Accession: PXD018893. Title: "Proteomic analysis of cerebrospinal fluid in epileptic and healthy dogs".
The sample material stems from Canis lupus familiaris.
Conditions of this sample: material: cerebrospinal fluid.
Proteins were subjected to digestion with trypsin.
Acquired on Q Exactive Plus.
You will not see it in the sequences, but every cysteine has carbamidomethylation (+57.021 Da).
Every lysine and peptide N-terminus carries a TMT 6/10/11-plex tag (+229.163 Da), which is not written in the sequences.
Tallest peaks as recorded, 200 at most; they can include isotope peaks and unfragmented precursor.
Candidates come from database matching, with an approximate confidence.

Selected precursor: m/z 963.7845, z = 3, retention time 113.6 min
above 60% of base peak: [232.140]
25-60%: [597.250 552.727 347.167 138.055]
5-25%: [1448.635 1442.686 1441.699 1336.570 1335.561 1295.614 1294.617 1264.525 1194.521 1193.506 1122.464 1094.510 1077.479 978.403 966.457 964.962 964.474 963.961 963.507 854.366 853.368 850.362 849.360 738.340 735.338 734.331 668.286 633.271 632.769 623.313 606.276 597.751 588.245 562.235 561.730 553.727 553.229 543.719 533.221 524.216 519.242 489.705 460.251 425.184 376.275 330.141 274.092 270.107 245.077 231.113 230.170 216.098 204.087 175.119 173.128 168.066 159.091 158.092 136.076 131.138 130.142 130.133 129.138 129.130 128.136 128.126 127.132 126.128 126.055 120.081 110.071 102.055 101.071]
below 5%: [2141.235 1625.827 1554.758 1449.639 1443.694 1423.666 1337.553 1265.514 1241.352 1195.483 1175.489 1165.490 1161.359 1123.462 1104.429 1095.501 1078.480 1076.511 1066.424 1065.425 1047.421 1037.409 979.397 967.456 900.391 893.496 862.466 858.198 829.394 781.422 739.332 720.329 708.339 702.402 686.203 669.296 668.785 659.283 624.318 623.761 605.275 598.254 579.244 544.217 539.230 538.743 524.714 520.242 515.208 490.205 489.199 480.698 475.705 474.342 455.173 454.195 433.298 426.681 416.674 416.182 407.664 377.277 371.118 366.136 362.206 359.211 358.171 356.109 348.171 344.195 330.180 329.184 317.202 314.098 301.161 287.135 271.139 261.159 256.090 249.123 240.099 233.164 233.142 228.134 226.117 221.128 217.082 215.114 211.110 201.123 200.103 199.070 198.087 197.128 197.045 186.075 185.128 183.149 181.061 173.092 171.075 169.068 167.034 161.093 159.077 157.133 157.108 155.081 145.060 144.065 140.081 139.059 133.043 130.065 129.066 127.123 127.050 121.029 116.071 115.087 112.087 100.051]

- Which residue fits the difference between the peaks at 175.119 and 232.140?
  A residue mass of 57.021, that of glycine (G), matches the observed gap of 57.021.

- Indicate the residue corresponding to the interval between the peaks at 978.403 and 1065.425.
  Gap of 87.022 observed, consistent with residue mass 87.032 for serine (S).

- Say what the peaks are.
  y1 +R at 175.119, y2 +G at 232.140, y3 +N(deam) at 347.167, y4 +L at 460.251, y5 +Y at 623.313, y6 +D at 738.340, y7 +D at 853.368, y8 +L at 966.457, y9 +Q at 1094.510, y11 +TV at 1294.617, y12 +F at 1441.699, y13 +I at 1554.758, y14 +A at 1625.827, b1 +E at 359.211, b2 +C at 519.242, b3 +S at 606.276, b4 +Q at 734.331, b5 +D at 849.360, b6 +E at 978.403, b7 +S at 1065.425, b8 +G at 1122.464, b9 +A at 1193.506, b10 +A at 1264.525, b11 +A at 1335.561, b12 +I at 1448.635, y1-H2O at 157.108, y1-NH3 at 158.092, y2-NH3 at 215.114, y3-NH3 at 330.141, y6-H2O at 720.329, y9-H2O at 1076.511, y9-NH3 at 1077.479, y9-H2O++ at 538.743, y12-H2O at 1423.666, b7-H2O at 1047.421, b8-H2O at 1104.429, b9-H2O at 1175.489, a9 at 1165.490, int(SG-H2O) at 127.050, int(GA) at 129.066, int(SG) at 145.060, int(AI-CO) at 157.133, int(TV-CO) at 173.128, int(AI) at 185.128, int(SQ-H2O) at 198.087, int(ES-H2O) at 199.070, int(GAA) at 200.103, int(TV) at 201.123, int(SQ) at 216.098, int(ES) at 217.082, int(FT-CO) at 221.128, int(VQ) at 228.134, int(FT-H2O) at 231.113, int(IF-CO) at 233.164, int(DE) at 245.077, int(FT) at 249.123, int(IF) at 261.159, int(GAAA) at 271.139, int(SGAA) at 287.135, int(TVQ) at 329.184, int(IFT-H2O) at 344.195, int(IFT) at 362.206, immonium Q at 101.071, immonium E at 102.055, immonium R-NH3 at 112.087, immonium F at 120.081, immonium C(cam) at 133.043, immonium Y at 136.076, tag ion at 230.170, reporter at 126.128, reporter at 127.123, reporter at 127.132, reporter at 128.126, reporter at 128.136, reporter at 129.130, reporter at 129.138, reporter at 130.133, reporter at 130.142, reporter at 131.138, y2 iso1 at 233.142, y3 iso1 at 348.171, b2 iso1 at 520.242, y5 iso1 at 624.318, b4 iso1 at 735.338, b5 iso1 at 850.362, y7 iso1 at 854.366, y8 iso1 at 967.456, b7 iso1 at 1066.424, y9-NH3 iso1 at 1078.480, b8 iso1 at 1123.462, y11 iso1 at 1295.614, b11 iso1 at 1336.570, b12 iso1 at 1449.639

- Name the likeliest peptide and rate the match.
  ECSQDESGAAAIFTVQLDDYLN(deam)GR
How sure: confident

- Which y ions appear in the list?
  y1, y2, y3, y4, y5, y6, y7, y8, y9, y11, y12, y13 and y14.